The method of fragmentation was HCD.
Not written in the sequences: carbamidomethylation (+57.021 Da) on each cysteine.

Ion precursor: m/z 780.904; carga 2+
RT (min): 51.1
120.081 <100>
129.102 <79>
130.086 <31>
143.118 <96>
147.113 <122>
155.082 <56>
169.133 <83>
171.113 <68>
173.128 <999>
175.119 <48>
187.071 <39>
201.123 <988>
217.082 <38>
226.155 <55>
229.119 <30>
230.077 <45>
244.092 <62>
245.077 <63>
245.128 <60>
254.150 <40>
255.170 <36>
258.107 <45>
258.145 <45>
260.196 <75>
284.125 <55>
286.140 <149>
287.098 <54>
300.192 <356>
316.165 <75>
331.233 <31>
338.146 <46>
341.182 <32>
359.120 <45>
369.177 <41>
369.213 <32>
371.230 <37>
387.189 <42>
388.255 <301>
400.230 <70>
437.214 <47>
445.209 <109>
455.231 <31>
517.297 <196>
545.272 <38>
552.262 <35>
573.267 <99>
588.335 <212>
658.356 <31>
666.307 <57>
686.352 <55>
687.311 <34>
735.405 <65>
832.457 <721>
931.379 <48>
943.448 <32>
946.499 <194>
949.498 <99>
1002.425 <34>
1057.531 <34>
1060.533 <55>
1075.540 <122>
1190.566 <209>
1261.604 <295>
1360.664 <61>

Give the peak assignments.
* 120.08 = imm. F
* 129.10 = y1-H2O+
* 130.09 = y1-NH3+
* 143.12 = int(VA-CO)
* 147.11 = y1+
* 171.11 = int(VA)
* 173.13 = a2+
* 187.07 = int(AD)
* 201.12 = b2+
* 217.08 = int(DE-CO)
* 244.09 = int(EN)
* 245.08 = int(DE)
* 245.13 = int(PF)
* 258.11 = int(AQ[Deamidated]G)
* 260.20 = y2+
* 286.14 = int(VAD)
* 300.19 = b3+
* 316.17 = int(PFA)
* 331.23 = y3+
* 359.12 = int(DEN)
* 371.23 = b4+
* 388.26 = y4+
* 445.21 = int(PFAQ[Deamidated])
* 517.30 = y5+
* 573.27 = int(PFAQ[Deamidated]GA)
* 588.34 = y6+
* 735.41 = y7+
* 832.46 = y8+
* 946.50 = y9+
* 1057.53 = y10-H2O+
* 1075.54 = y10+
* 1190.57 = y11+
* 1261.60 = y12+
* 1360.66 = y13+

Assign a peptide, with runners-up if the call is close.
SLVADENPFAQ[Deamidated]GALK
Assignment confidence: confident, 99%
Could also be: none close

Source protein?
Gelsolin (GSN, P06396), residues 313 to 327.

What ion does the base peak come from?
The signal at m/z 173.128 corresponds to a2+, namely the first 2 residues (SL), charge 1+, minus CO.